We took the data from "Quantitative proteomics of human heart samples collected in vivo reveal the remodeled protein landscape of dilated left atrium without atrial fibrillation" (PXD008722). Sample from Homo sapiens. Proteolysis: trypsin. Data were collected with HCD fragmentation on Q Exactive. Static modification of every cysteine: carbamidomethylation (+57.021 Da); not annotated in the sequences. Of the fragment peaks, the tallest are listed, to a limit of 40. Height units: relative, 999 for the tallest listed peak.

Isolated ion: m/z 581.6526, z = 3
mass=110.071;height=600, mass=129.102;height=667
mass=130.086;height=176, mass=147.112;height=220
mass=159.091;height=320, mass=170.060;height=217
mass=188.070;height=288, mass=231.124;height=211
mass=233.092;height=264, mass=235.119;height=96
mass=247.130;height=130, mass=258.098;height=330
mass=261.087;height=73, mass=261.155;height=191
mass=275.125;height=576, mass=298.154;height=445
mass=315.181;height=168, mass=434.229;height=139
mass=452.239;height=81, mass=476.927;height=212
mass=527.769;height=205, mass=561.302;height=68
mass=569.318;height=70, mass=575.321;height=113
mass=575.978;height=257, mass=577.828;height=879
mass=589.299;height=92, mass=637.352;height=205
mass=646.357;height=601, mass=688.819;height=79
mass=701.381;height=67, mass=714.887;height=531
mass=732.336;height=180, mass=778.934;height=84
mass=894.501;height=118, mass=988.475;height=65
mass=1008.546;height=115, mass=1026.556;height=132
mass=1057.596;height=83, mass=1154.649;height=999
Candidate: WKHHPSIRPTLEGGK
Est. probability: 99%
PTMs: none
Chemical formula: C79H123N25O20
Precursor mass error: -0.9 ppm
Matched intensity: 77%
Bonds covered: 8 of 14
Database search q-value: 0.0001
Precursor neutral mass: 1741.936 Da
Residues whose order the peaks leave open: S6-R8, P9-E12
Fragment ions:
110.071 → H immonium
129.102 → y1-H2O
130.086 → y1-NH3
147.112 → y1
159.091 → W immonium
235.119 → int. HP
247.130 → int. HH-CO
261.155 → y3
275.125 → int. HH
298.154 → b2-NH3
315.181 → b2
434.229 → b3-H2O
452.239 → b3
476.927 → y13+++
561.302 → a4
569.318 → y11-NH3++
575.978 → prec-NH3+++
577.828 → y11++
589.299 → b4
637.352 → y12-H2O++
646.357 → y12++
701.381 → y7
714.887 → y13++
778.934 → y14++
1057.596 → y10
1154.649 → y11